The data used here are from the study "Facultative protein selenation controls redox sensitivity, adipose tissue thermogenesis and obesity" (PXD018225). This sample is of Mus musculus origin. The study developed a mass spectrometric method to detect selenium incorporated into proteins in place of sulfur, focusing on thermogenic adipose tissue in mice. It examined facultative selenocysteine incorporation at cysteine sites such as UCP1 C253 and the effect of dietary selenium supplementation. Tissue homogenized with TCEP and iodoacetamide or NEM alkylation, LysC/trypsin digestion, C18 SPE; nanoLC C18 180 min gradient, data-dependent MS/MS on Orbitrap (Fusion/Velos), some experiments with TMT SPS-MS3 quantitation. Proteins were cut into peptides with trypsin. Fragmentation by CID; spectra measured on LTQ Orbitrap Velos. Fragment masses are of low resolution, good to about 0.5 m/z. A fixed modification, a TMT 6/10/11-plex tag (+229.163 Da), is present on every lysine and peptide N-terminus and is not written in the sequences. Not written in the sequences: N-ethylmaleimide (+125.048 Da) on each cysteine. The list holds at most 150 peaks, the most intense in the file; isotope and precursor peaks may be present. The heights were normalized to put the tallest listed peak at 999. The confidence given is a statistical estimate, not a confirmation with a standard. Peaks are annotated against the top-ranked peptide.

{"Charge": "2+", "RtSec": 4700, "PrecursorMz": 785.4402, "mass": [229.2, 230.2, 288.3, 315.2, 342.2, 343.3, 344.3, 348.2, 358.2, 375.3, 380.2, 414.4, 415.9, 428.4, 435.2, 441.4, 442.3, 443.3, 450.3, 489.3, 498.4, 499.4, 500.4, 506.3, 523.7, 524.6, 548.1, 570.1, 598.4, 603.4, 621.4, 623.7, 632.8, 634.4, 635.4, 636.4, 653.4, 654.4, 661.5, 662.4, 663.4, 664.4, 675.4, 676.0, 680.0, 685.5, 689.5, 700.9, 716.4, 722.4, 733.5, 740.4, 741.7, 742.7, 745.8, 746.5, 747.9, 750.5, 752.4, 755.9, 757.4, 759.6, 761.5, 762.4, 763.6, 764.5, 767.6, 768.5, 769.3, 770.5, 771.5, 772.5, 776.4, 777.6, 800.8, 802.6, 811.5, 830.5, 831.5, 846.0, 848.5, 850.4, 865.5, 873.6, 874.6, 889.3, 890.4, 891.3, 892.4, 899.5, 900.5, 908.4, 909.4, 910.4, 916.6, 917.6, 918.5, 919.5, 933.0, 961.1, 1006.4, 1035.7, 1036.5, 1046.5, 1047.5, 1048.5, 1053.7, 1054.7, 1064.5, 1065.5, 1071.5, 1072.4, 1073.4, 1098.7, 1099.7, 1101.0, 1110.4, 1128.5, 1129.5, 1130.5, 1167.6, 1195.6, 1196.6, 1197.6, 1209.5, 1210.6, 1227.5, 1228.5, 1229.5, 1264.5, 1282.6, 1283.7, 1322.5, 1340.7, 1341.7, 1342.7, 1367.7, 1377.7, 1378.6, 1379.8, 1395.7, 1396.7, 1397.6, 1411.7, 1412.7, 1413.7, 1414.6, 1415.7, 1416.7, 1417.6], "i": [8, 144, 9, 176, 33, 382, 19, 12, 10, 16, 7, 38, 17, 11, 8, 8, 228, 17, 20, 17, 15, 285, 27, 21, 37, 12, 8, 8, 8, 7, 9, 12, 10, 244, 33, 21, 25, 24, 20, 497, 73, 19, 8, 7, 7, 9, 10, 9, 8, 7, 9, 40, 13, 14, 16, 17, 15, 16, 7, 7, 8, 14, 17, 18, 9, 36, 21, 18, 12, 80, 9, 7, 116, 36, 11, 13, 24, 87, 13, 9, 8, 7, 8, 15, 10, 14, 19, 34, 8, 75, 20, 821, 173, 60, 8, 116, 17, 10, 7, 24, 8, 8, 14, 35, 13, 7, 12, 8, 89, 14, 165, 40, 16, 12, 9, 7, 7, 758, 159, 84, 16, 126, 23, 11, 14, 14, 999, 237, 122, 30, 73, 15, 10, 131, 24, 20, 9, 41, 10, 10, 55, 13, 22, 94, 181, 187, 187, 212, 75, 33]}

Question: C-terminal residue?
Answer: R = arginine.

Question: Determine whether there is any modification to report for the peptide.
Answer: The answer is no.

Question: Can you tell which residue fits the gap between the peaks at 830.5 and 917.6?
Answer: The peaks are 87.1 apart, matching serine (S) with residue mass 87.0.

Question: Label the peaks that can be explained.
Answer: 315.2 is a1, 343.3 is b1, 414.4 is a2, 442.3 is b2, 443.3 is b2 iso1, 499.4 is b3, 500.4 is b3 iso1, 506.3 is y4, 634.4 is a4, 653.4 is y5, 662.4 is b4, 663.4 is b4 iso1, 740.4 is y6, 776.4 is parent-18^2, 811.5 is y7, 830.5 is b6, 831.5 is b6 iso1, 891.3 is y8-17, 892.4 is y8-17 iso1, 899.5 is b7-18, 900.5 is b7-18 iso1, 908.4 is y8, 909.4 is y8 iso1, 917.6 is b7, 918.5 is b7 iso1, 1046.5 is b8-18, 1047.5 is b8-18 iso1, 1064.5 is b8, 1065.5 is b8 iso1, 1071.5 is y9, 1072.4 is y9 iso1, 1128.5 is y10, 1129.5 is y10 iso1, 1195.6 is b9, 1196.6 is b9 iso1, 1227.5 is y11, 1228.5 is y11 iso1, 1264.5 is b10-18, 1282.6 is b10, 1283.7 is b10 iso1, 1377.7 is b11-18, 1378.6 is b11-18 iso1, 1395.7 is b11, 1396.7 is b11 iso1

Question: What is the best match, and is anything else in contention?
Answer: IVGYPASFMSLR
Confidence: secure, 99%
Could also be: none in contention

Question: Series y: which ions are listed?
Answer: y4, y5, y6, y7, y8, y9, y10 and y11.

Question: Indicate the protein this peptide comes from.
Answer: All trans-polyprenyl-diphosphate synthase PDSS2 (Pdss2, Q33DR3), residues 60 to 71.

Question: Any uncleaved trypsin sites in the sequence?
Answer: Zero.